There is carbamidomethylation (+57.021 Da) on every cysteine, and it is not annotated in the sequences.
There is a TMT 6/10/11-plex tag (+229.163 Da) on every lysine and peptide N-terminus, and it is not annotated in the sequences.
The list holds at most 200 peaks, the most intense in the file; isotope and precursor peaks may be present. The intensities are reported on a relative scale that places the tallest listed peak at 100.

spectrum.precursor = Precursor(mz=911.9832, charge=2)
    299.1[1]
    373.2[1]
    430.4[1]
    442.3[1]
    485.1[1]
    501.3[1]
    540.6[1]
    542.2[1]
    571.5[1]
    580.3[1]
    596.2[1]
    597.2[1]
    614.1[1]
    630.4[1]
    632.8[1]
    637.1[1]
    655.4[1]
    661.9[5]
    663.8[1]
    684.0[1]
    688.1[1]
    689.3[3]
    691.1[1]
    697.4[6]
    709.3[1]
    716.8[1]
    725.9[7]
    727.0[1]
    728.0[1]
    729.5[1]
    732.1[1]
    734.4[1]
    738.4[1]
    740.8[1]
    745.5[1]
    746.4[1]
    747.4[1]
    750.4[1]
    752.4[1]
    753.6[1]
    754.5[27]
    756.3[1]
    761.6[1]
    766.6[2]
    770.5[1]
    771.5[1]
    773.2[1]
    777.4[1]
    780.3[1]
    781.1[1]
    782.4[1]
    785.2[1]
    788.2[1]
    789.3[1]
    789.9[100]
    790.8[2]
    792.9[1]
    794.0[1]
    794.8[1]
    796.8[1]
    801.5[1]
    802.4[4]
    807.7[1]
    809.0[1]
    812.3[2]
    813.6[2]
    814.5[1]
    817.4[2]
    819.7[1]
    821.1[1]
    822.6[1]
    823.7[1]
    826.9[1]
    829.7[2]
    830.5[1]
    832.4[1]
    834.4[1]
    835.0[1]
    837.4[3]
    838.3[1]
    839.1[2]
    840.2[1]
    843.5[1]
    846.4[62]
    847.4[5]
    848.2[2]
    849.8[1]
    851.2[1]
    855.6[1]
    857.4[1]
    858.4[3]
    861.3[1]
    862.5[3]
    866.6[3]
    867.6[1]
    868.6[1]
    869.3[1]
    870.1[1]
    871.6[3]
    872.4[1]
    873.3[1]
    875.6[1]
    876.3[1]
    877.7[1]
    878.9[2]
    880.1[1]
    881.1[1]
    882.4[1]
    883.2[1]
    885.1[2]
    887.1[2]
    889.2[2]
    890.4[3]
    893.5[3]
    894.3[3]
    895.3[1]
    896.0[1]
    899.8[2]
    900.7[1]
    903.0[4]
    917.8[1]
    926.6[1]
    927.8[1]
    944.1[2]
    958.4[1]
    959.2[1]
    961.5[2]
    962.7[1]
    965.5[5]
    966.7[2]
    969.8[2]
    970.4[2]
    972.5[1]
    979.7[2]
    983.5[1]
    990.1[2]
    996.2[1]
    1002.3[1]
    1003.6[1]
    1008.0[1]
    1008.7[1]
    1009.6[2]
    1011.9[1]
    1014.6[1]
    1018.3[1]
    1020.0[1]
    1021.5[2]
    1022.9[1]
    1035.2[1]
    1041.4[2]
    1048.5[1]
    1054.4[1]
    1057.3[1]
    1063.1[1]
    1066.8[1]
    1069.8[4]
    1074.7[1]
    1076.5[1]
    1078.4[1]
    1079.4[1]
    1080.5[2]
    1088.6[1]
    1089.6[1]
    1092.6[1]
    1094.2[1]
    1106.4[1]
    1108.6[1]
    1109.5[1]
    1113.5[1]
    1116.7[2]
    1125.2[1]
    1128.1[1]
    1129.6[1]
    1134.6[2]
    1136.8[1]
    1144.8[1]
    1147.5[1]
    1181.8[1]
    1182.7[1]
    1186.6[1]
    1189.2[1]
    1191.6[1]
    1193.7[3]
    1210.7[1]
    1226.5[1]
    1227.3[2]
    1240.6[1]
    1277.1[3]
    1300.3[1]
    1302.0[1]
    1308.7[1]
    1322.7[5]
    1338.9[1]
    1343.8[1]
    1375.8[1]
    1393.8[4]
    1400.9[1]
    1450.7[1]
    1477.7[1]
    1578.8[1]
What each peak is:
m/z 689.3: b5
m/z 802.4: b6
m/z 858.4: y9
m/z 903.0: parent-H2O++
m/z 965.5: b7
m/z 1021.5: y10
m/z 1134.6: y11
m/z 1193.7: b9
m/z 1322.7: b10
m/z 1393.8: b11
Matches: {"SGDTVLYDLEAGGALL": "90%"}
Formula: C78[13C]4H132N17[15N]O28
Intensity explained: 8%
Peptide ends: one end was not made by the enzyme
Order taken from the database: S1-V5, D8-L9, G12-L16

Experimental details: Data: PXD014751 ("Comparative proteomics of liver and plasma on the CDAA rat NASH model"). This sample is of Rattus norvegicus origin. Sample details: strain: Han Wistar (RjHan:WI); time: 12 weeks on diet; diet: CDAA and CSAA animals mixed in one TMT plex. Cleavage enzyme: trypsin. Tandem mass spectra were obtained on Orbitrap Fusion Lumos by means of CID fragmentation. Fragment masses are of low resolution, good to about 0.5 m/z.